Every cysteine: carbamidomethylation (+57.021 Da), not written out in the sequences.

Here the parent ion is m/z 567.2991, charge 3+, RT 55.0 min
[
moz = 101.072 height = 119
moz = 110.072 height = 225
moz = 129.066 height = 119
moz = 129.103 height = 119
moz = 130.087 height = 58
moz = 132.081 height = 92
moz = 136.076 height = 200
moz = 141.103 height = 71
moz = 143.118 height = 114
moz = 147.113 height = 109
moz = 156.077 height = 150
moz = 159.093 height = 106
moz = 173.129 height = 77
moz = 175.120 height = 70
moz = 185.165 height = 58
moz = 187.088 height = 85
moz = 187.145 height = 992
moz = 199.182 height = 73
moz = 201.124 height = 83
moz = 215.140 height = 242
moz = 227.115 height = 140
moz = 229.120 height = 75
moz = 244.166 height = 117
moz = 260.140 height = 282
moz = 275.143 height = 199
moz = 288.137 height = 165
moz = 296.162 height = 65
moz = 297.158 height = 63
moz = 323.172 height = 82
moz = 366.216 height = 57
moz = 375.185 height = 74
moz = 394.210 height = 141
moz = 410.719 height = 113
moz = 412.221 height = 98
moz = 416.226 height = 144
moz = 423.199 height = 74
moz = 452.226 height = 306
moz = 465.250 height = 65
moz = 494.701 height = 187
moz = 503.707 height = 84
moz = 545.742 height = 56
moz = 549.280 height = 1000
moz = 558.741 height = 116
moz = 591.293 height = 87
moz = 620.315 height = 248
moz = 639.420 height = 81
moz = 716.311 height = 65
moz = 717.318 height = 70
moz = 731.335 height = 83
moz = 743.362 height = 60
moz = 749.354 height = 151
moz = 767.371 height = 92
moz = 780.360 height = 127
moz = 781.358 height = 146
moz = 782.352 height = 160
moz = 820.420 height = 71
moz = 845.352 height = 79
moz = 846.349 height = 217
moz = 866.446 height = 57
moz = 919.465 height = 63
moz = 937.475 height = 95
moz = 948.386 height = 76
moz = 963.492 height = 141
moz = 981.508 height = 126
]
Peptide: TLPSHTSVGTVAPPQAH
Confidence: high
Modifications: none
Chemical formula: C74H118N22O24
Calculated mass: 1698.8689 Da
Mass error: +3.8 ppm
Intensity explained: 50%
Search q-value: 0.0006
Measured neutral mass: 1698.875 Da
Specificity: one end was not made by the enzyme
Ion assignments: 101.07 -> immonium Q | 110.07 -> immonium H | 156.08 -> y1 | 173.13 -> TV-CO internal | 187.15 -> a2 | 201.12 -> TV internal | 215.14 -> b2 | 227.12 -> y2 | 275.14 -> y5^2+ | 297.16 -> PQA internal | 323.17 -> PPQ internal | 394.21 -> APPQ internal | 410.72 -> y8^2+ | 412.22 -> b8^2+ | 423.20 -> PSHT internal | 452.23 -> y4 | 549.28 -> y5 | 620.32 -> y6 | 963.49 -> b10-H2O | 981.51 -> b10

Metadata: The digesting enzyme was trypsin. Frag. method: HCD.